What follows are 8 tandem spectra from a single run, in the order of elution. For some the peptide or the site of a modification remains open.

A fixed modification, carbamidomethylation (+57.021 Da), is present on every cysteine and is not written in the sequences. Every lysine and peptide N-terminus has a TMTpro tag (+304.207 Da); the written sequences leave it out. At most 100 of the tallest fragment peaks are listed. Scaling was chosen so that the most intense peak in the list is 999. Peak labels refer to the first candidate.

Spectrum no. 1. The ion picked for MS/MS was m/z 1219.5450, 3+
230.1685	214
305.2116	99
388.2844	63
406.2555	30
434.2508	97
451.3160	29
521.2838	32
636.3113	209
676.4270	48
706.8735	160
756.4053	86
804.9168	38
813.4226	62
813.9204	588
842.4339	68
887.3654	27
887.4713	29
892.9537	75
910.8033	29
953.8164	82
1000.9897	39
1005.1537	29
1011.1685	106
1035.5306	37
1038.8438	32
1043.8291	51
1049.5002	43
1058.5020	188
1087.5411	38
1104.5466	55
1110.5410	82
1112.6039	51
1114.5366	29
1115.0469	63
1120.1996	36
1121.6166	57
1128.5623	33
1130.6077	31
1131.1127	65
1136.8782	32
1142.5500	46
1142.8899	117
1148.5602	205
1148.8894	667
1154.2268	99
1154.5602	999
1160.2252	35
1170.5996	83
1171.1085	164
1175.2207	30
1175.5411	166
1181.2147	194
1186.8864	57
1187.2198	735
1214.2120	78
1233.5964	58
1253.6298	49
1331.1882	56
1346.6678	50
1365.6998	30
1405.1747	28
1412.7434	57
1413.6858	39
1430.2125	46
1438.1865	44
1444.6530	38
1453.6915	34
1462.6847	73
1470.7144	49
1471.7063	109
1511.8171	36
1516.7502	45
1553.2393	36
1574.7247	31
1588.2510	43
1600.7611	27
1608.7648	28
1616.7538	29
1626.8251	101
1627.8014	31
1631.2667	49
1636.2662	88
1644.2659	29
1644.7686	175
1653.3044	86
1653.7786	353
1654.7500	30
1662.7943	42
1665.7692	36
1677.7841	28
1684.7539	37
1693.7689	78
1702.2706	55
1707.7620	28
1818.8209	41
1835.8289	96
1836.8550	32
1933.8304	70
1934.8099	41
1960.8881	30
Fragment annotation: 434.2508: b1; 521.2838: b2; 636.3113: b3; 1412.7434: b7; 706.8735: b7++; 1511.8171: b8; 756.4053: b8++; 813.4226: b9++; 1114.5366: b15++; 1444.6530: y10-H3PO4; 1933.8304: y15-H3PO4; 804.9168: b9-NH3++; 1049.5002: b14-NH3++; 1405.1747: b17-H2O++; 406.2555: a1; 1186.8864: parent-H3PO4+++; 305.2116: tag ion; 1115.0469: b15++ iso1
Best candidate: ESDTKNEVNGTSEDIKS(ph)EGDTQS(ph)N
Confidence: 0.35
Also possible: ESDTKNEVNGTSEDIKSEGDT(ph)QS(ph)N (prob. 0.20); ESDTKNEVNGTS(ph)EDIKSEGDTQS(ph)N (prob. 0.15); ESDTKNEVNGTSEDIKS(ph)EGDT(ph)QSN (prob. 0.05)
These differ only in where the modification sits.
Neutral mass: 3655.613 Da

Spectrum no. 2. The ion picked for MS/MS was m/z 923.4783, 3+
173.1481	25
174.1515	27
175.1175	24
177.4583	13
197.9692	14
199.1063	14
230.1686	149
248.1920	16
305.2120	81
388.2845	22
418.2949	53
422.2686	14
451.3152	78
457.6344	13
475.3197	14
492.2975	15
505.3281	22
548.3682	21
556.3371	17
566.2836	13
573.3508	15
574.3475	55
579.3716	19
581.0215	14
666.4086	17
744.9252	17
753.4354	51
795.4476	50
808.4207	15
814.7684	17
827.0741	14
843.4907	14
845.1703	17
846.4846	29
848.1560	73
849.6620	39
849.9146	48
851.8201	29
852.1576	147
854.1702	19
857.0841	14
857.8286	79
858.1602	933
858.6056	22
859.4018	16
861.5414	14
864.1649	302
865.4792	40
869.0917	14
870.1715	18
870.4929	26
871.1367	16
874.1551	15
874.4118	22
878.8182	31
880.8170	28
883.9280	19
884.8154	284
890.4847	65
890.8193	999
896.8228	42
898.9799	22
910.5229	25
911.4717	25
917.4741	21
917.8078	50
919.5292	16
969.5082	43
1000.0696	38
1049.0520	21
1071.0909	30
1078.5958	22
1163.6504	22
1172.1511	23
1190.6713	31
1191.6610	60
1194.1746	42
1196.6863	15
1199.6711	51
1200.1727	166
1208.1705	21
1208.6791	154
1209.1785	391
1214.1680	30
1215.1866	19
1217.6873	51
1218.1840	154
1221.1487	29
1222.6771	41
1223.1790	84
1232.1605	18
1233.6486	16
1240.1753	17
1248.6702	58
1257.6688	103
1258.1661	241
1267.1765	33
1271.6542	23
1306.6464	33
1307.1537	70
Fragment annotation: 451.3152: y1; 579.3716: y2; 666.4086: y3; 753.4354: y4; 969.5082: y6; 744.9252: y8++; 795.4476: y9++; 1049.0520: y13++; 418.2949: b1; 505.3281: b2; 865.4792: y11-H3PO4++; 1000.0696: y13-H3PO4++; 574.3475: b3-H3PO4; 422.2686: b5-H3PO4++; 890.8193: parent-H3PO4+++; 917.4741: parent-H2O+++; 917.8078: parent-NH3+++; 305.2120: tag ion
Best candidate: LSS(ph)LRAS(ph)TSKSESSQK
Confidence: 0.85
Also possible: LSS(ph)LRAST(ph)SKSESSQK (prob. 0.05)
These differ only in where the modification sits.
Modifications: phosphorylation on S3 and phosphorylation on S7
Formula: C92[13C]21H199N25[15N]6O43P2
Intensity explained: 25%
Neutral mass: 2767.413 Da

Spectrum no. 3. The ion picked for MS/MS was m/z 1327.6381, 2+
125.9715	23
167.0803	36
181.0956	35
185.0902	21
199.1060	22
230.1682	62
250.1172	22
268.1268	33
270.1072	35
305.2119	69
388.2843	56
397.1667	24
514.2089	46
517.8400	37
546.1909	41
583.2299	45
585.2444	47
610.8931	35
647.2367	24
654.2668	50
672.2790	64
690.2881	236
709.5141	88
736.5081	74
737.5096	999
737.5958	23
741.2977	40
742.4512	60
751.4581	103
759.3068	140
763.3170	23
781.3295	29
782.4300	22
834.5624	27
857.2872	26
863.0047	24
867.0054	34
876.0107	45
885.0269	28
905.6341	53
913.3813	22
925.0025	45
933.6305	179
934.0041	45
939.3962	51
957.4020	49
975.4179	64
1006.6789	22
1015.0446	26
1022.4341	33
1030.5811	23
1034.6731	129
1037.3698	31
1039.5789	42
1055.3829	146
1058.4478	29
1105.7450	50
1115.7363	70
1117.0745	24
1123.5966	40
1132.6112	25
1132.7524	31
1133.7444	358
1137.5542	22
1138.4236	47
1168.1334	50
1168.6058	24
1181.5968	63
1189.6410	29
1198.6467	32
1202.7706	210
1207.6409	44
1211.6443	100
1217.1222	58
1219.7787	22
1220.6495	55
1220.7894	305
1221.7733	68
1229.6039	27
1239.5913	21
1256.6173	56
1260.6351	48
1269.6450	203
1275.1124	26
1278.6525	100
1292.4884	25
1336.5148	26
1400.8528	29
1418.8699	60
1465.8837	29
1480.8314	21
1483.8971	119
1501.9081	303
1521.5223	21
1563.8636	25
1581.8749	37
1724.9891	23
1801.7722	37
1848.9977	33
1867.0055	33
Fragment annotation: 690.2881: y7; 857.2872: y8; 1055.3829: y10; 1521.5223: y14; 737.5096: b1; 834.5624: b2; 933.6305: b3; 1034.6731: b4; 1133.7444: b5; 1418.8699: b8; 1239.5913: b17++; 1275.1124: b18++; 672.2790: y7-H2O; 759.3068: y8-H3PO4; 957.4020: y10-H3PO4; 1037.3698: y10-H2O; 1138.4236: y11-H3PO4; 1336.5148: y13-H3PO4; 1115.7363: b5-H2O; 1202.7706: b6-H2O; 1400.8528: b8-H2O; 1501.9081: b9-H3PO4; 1581.8749: b9-H2O; 751.4581: b9-H3PO4++; 1867.0055: b12-H3PO4; 934.0041: b12-H3PO4++; 1137.5542: b15-H2O++; 709.5141: a1; 905.6341: a3; 1006.6789: a4; 1105.7450: a5; 1278.6525: parent-H3PO4++; 167.0803: int SP-H2O; 181.0956: int PT-H2O; 185.0902: int SP; 199.1060: int PT; 514.2089: int PTEGE; 585.2444: int PTEGEA; 305.2119: tag ion
Best candidate: KPVTVSPTT(ph)PTS(ph)PTEGEAS
Confidence: 0.95
Modifications: phosphorylation on T9 and phosphorylation on S12
Formula: C96[13C]14H184N22[15N]4O44P2
Intensity explained: 59%
Neutral mass: 2653.262 Da

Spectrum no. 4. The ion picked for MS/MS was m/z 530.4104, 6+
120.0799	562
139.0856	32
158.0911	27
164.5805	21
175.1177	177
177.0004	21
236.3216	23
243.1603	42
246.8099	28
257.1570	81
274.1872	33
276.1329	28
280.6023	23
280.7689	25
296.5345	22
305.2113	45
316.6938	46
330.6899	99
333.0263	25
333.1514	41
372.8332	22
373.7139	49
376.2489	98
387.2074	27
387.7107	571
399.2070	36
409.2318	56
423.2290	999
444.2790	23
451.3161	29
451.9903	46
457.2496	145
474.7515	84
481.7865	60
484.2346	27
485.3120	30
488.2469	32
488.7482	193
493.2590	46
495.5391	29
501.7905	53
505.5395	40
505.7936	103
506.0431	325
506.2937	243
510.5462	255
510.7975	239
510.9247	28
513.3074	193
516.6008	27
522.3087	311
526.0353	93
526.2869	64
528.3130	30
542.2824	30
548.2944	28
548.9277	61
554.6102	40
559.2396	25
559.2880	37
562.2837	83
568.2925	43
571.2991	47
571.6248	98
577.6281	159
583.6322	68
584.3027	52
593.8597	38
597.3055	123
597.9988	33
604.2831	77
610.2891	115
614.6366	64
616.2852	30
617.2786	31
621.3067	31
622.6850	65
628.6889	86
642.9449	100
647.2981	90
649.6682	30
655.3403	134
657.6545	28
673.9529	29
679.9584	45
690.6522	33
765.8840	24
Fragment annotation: 175.1177: y1; 399.2070: y3; 597.3055: y5; 642.9449: y16+++; 376.2489: b1; 513.3074: b2; 257.1570: b2++; 330.6899: b3++; 387.7107: b4++; 423.2290: b5++; 488.7482: b6++; 562.2837: b7++; 158.0911: y1-NH3; 484.2346: y9-H3PO4++; 485.3120: a2; 276.1329: int FQ; 333.1514: int FNA; 120.0799: imm. F; 305.2113: tag ion
Best candidate: AHFNAMFQPSS(ph)PTRRPGFS(ph)PTSHR
Confidence: 0.65
Also possible: AHFNAMFQPS(ph)SPTRRPGFS(ph)PTSHR (prob. 0.15); AHFNAMFQPS(ph)S(ph)PTRRPGFSPTSHR (prob. 0.10); AHFNAMFQPSSPT(ph)RRPGFS(ph)PTSHR (prob. 0.05)
These differ only in where the modification sits.
Neutral mass: 3176.419 Da

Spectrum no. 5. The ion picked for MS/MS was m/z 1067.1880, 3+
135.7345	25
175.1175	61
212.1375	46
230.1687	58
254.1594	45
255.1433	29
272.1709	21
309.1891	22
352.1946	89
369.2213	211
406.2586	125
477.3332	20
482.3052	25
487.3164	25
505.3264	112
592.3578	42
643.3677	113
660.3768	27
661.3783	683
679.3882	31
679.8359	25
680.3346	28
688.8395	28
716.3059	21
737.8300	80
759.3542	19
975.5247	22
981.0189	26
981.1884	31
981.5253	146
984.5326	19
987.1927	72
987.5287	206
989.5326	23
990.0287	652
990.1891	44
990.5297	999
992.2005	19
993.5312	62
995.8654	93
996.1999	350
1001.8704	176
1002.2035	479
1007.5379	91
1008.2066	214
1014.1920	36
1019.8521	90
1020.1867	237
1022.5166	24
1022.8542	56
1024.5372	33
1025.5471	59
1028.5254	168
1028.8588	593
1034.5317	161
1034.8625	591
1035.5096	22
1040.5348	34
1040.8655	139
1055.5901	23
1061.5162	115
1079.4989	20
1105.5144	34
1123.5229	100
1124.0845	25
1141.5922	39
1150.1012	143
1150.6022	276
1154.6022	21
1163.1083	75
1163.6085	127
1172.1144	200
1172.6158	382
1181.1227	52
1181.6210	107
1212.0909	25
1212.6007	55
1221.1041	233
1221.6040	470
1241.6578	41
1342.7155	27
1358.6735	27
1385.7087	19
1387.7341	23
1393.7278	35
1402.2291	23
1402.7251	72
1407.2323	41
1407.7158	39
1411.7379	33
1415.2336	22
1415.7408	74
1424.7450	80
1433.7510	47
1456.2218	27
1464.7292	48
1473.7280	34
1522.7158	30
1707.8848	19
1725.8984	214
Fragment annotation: 175.1175: y1; 272.1709: y2; 369.2213: y3; 482.3052: y4; 984.5326: y9; 1342.7155: y13; 1725.8984: y18; 990.0287: y20++; 1221.1041: y24++; 406.2586: b1; 505.3264: b2; 592.3578: b3; 759.3542: b4; 737.8300: b10++; 254.1594: y2-H2O; 255.1433: y2-NH3; 352.1946: y3-NH3; 1707.8848: y18-H2O; 981.0189: y20-H2O++; 1024.5372: y21-H3PO4++; 1172.1144: y24-H3PO4++; 1212.0909: y24-H2O++; 487.3164: b2-H2O; 661.3783: b4-H3PO4; 1123.5229: b8-H3PO4; 688.8395: b10-H3PO4++; 1473.7280: b11-H3PO4; 477.3332: a2; 1034.5317: parent-H3PO4+++; 1061.5162: parent-NH3+++; 716.3059: int PPTS(ph)PR; 990.5297: y20++ iso1; 1172.6158: y24-H3PO4++ iso1; 1212.6007: y24-H2O++ iso1; 1221.6040: y24++ iso1
Best candidate: TVSS(ph)PPTS(ph)PRPGSAATVSASTSNIIPPR
Confidence: 0.98
Modifications: phosphorylation on S4 and phosphorylation on S8
Formula: C124[13C]7H222N36[15N]2O50P2
Intensity explained: 47%
Neutral mass: 3198.542 Da

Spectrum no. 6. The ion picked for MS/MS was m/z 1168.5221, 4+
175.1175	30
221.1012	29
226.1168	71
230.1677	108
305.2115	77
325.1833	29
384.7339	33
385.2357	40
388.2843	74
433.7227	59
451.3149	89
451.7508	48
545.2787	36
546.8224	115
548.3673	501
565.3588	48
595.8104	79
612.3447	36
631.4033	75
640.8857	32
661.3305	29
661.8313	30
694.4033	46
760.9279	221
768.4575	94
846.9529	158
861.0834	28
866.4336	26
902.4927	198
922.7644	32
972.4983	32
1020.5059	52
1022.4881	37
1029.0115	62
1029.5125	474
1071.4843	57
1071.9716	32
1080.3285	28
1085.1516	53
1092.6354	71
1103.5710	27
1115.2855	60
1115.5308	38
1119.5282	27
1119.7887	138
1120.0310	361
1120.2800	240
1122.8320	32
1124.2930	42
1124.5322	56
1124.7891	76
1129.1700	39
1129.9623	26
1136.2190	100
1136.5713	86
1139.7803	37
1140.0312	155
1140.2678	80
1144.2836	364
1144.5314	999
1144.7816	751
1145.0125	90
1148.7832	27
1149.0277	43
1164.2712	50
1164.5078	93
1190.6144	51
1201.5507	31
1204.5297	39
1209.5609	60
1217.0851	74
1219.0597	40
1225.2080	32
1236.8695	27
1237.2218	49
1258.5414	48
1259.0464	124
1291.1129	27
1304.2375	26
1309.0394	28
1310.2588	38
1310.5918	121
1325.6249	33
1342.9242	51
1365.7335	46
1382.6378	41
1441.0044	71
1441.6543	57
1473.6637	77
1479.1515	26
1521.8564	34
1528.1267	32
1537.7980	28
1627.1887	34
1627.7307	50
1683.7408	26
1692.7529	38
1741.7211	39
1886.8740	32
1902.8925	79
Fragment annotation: 451.3149: y1; 548.3673: y2; 866.4336: y4; 433.7227: y4++; 1190.6144: y7; 595.8104: y7++; 661.3305: y8++; 902.4927: b5; 451.7508: b5++; 760.9279: b8++; 846.9529: b10++; 1029.5125: b13++; 1217.0851: b16++; 631.4033: y3-H3PO4; 768.4575: y4-H3PO4; 384.7339: y4-H3PO4++; 1092.6354: y7-H3PO4; 546.8224: y7-H3PO4++; 612.3447: y8-H3PO4++; 1258.5414: y18-H3PO4++; 385.2357: b4-H2O++; 1020.5059: b13-H2O++; 1382.6378: b19-H3PO4++; 1164.2712: parent-NH3++++; 325.1833: int PQV; 305.2115: tag ion; 661.8313: y8++ iso1; 1259.0464: y18-H3PO4++ iso1
Best candidate: TRQPDAKDGDSYDPYDFS(ph)DTEEEMPQVHT(ph)PK
Confidence: 0.85
Also possible: TRQPDAKDGDSYDPYDFSDT(ph)EEEMPQVHT(ph)PK (prob. 0.05)
These differ only in where the modification sits.
Modifications: phosphorylation on S18 and phosphorylation on T29
Formula: C177[13C]21H301N43[15N]6O74P2S
Intensity explained: 32%
Neutral mass: 4670.059 Da

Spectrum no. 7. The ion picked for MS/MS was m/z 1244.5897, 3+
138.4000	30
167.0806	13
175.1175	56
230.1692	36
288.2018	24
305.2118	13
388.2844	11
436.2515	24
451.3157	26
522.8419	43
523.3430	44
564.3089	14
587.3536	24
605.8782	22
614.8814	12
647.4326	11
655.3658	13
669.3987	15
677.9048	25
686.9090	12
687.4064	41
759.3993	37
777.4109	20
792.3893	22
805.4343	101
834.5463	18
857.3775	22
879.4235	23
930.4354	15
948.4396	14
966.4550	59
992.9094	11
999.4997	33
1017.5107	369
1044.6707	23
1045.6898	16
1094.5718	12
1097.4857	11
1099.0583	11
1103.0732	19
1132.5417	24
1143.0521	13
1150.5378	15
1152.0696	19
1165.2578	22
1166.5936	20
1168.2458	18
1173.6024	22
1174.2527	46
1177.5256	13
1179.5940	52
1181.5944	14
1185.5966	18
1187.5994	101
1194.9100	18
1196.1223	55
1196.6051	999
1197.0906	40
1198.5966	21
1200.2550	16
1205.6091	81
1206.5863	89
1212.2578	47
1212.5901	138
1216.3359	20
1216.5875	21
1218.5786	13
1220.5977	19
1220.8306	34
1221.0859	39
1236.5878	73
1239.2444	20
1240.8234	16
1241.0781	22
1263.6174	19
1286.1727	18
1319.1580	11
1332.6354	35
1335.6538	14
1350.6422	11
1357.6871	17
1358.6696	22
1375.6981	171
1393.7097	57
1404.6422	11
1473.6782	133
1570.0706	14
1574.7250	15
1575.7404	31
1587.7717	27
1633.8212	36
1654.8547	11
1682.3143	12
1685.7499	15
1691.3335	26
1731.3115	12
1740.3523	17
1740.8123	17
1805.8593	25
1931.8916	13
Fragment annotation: 175.1175: y1; 834.5463: y5; 1044.6707: y7; 522.8419: y7++; 614.8814: y9++; 1654.8547: y13; 436.2515: b1; 564.3089: b2; 792.3893: b4; 879.4235: b5; 966.4550: b6; 1150.5378: b8; 1263.6174: b9; 1350.6422: b10; 605.8782: y9-H2O++; 677.9048: y11-H3PO4++; 1575.7404: y27-H2O++; 948.4396: b6-H2O; 1132.5417: b8-H2O; 1332.6354: b10-H2O; 305.2118: tag ion; 523.3430: y7++ iso1
Best candidate: MQNNSSPSISPNTS(ph)FTSDGS(ph)PSPLGGIKR
Confidence: 0.10
Also possible: MQNNSSPSISPNTSFTS(ph)DGS(ph)PSPLGGIKR (prob. 0.10); MQNNSSPSIS(ph)PNTSFTSDGS(ph)PSPLGGIKR (prob. 0.10); MQNNSSPSISPNTS(ph)FTSDGSPS(ph)PLGGIKR (prob. 0.10)
These differ only in where the modification sits.
Neutral mass: 3730.747 Da

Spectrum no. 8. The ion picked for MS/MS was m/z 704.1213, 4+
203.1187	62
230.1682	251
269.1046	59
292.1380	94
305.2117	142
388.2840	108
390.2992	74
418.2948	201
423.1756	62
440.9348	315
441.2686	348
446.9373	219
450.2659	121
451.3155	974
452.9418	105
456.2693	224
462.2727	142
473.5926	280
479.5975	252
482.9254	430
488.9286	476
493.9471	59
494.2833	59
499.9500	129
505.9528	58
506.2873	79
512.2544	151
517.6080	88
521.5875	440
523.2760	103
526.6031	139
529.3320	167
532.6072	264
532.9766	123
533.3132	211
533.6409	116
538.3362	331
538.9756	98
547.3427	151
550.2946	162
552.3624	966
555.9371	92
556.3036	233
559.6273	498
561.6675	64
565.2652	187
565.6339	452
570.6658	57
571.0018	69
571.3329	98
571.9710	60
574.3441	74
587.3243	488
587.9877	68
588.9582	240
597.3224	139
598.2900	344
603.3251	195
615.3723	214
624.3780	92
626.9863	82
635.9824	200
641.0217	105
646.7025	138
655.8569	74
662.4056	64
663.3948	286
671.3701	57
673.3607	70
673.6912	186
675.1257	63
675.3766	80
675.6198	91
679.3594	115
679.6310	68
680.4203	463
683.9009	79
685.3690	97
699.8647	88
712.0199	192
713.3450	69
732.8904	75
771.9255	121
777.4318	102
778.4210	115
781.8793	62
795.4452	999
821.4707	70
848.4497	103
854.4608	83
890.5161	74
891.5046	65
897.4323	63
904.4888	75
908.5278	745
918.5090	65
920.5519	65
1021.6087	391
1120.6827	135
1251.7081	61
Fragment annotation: 451.3155: y1; 552.3624: y2; 680.4203: y3; 795.4452: y4; 908.5278: y5; 1021.6087: y6; 1120.6827: y7; 1251.7081: y8; 771.9255: y11++; 418.2948: b1; 713.3450: b7++; 781.8793: b8++; 521.5875: b8+++; 565.2652: b9+++; 598.2900: b10+++; 635.9824: b11+++; 712.0199: b13+++; 662.4056: y3-H2O; 663.3948: y3-NH3; 777.4318: y4-H2O; 778.4210: y4-NH3; 890.5161: y5-H2O; 891.5046: y5-NH3; 574.3441: b3-H3PO4; 587.3243: b5-H3PO4++; 732.8904: b8-H3PO4++; 904.4888: b11-H3PO4++; 390.2992: a1; 679.6310: parent-H3PO4++++; 699.8647: parent-NH3++++; 269.1046: int HM; 292.1380: int PGH; 423.1756: int PGHM; 441.2686: int VILD; 305.2117: tag ion
Best candidate: ISS(ph)KS(ph)PGHMVILDQTK
Confidence: 0.55
Also possible: IS(ph)SKS(ph)PGHMVILDQTK (prob. 0.45)
These differ only in where the modification sits.
Neutral mass: 2812.456 Da

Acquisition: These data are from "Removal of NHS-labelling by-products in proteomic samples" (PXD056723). The study's record names Homo sapiens and Bos taurus. The study develops a post-labelling treatment to reverse over-labelling of serine, threonine and tyrosine residues by NHS-ester isobaric (TMT) reagents, aiming to improve identification and quantitation. A BSA/casein digest was treated with methanol, ammonium hydroxide, hydroxylamine or methylamine, and TMTpro-labelled Expi293 human cell peptides were quenched with Tris, hydroxylamine or methylamine, then pooled and phospho-enriched to test compatibility with phosphopeptides. Sample conditions: strain: Expi293; material: cell line tryptic peptides; treatment: pooled quench conditions; extract: phosphopeptide enriched (Zr IMAC); pooled channels: Tris, hydroxylamine, methylamine quench. Proteins were digested with trypsin. How were the spectra acquired? On Orbitrap Ascend, using HCD.